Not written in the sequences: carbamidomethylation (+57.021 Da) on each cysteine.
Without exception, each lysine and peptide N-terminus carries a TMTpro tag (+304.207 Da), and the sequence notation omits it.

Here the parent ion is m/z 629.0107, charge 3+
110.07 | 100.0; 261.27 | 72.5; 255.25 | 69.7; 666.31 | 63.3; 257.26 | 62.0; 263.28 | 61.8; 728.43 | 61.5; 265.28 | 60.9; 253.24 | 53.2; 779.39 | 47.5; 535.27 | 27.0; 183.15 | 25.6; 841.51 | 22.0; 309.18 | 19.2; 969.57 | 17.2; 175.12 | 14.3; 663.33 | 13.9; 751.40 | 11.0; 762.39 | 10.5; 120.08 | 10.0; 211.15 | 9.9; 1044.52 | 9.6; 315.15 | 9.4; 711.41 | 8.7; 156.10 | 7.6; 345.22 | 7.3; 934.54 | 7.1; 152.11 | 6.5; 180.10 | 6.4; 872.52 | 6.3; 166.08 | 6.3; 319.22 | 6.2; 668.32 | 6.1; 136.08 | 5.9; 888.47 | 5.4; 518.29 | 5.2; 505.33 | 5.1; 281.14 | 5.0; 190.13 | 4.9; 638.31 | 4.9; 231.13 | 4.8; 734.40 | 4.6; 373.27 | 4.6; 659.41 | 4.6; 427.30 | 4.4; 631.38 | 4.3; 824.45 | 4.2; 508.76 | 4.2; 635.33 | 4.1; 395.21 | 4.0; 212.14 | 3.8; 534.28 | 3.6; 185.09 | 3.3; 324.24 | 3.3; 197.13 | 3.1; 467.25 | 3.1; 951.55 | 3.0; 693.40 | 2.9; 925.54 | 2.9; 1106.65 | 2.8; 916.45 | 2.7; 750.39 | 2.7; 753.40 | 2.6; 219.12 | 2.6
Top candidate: DDMIHQLPLLTER
Estimated probability: 99%
Calculated monoisotopic mass: 1884.0100 Da
Precursor error: +0.2 ppm
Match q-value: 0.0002
Residues the ladder does not order: D1-D2, L10-E12
Labelled peaks: 110.07 -> imm(H), 666.31 -> b3, 728.43 -> y6, 779.39 -> b4, 535.27 -> b2, 841.51 -> y7, 969.57 -> y8, 175.12 -> y1, 751.40 -> a4, 1044.52 -> b6, 711.41 -> y6-NH3, 518.29 -> y4, 638.31 -> a3, 631.38 -> y5, 951.55 -> y8-H2O, 1106.65 -> y9, 916.45 -> b5

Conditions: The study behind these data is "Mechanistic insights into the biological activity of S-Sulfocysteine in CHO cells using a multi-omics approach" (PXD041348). Biological source: Cricetulus griseus. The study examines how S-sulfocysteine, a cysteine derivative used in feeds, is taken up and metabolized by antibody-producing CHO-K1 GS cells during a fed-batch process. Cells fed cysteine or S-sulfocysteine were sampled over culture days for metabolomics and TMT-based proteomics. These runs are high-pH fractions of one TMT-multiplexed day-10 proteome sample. Digested with trypsin. The instrument used was timsTOF Pro.